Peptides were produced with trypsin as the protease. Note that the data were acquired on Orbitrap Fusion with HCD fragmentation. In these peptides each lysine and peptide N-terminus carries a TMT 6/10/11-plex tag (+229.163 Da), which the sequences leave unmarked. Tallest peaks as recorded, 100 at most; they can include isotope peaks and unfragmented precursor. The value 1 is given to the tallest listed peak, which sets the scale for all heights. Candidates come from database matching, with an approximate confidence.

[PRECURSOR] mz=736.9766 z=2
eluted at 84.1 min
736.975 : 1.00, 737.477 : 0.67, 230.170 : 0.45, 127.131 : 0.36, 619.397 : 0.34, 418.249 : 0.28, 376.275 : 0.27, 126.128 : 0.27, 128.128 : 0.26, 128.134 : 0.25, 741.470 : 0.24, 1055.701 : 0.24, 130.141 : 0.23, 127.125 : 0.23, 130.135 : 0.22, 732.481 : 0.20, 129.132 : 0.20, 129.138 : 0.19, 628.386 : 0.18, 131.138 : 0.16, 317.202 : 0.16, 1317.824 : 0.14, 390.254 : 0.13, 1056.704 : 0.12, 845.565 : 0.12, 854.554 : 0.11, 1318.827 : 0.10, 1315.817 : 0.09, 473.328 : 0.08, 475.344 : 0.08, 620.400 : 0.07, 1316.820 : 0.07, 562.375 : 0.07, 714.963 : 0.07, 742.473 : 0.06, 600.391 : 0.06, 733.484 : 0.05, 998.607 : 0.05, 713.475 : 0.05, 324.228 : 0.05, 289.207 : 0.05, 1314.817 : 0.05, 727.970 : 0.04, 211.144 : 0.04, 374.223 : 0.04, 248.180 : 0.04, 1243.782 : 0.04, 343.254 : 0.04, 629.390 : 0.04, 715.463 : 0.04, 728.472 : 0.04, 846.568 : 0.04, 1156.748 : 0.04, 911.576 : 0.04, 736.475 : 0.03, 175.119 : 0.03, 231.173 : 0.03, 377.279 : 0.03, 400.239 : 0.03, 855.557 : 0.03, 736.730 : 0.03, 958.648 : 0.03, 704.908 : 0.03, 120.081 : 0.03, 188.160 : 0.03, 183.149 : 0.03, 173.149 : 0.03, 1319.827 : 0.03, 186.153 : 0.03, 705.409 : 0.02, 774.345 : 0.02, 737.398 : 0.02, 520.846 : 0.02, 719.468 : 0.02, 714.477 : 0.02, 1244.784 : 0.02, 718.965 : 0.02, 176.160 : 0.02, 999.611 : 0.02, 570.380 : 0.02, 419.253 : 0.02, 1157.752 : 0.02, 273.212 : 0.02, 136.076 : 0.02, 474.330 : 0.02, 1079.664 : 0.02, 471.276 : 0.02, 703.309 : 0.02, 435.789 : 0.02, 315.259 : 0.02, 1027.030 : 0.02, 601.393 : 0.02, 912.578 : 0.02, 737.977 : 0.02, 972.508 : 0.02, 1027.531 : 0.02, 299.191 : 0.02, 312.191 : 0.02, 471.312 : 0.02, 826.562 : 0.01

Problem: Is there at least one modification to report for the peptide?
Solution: No modifications to list.

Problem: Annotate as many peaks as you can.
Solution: reporter (126.128), reporter (127.125), reporter (127.131), reporter (128.128), reporter (128.134), reporter (129.132), reporter (129.138), reporter (130.135), reporter (130.141), reporter (131.138), internal-PL-CO (183.149), internal-PL (211.144), intact tag (230.170), intact tag iso1 (231.173), a1 (289.207), internal-TPL (312.191), b1 (317.202), internal-PLL (324.228), y1 (376.275), y1 iso1 (377.279), a2 (390.254), b2-H2O (400.239), b2 (418.249), b2 iso1 (419.253), y7-NH3 2+ (471.312), y2 (475.344), y3 (562.375), a4 (600.391), a4 iso1 (601.393), y4 (619.397), y4 iso1 (620.400), b4 (628.386), b4 iso1 (629.390), a5 (713.475), a5 iso1 (714.477), precursor-H2O 2+ (727.970), precursor-H2O 2+ iso1 (728.472), y5 (732.481), y5 iso1 (733.484), precursor 2+ (736.975), precursor 2+ iso1 (737.477), precursor 2+ iso2 (737.977), b5 (741.470), b5 iso1 (742.473), a6 (826.562), y6 (845.565), y6 iso1 (846.568), b6 (854.554), b6 iso1 (855.557), b7 (911.576), b7 iso1 (912.578), y7 (958.648), b8 (998.607), b8 iso1 (999.611), y8 (1055.701), y8 iso1 (1056.704), b9-H2O (1079.664), y9 (1156.748), y9 iso1 (1157.752)

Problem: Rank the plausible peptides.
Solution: STPLLIGSVK
Reliability: confident, 99%

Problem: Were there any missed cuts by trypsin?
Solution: No site was missed.

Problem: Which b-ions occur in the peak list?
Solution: b1, b2, b4, b5, b6, b7 and b8.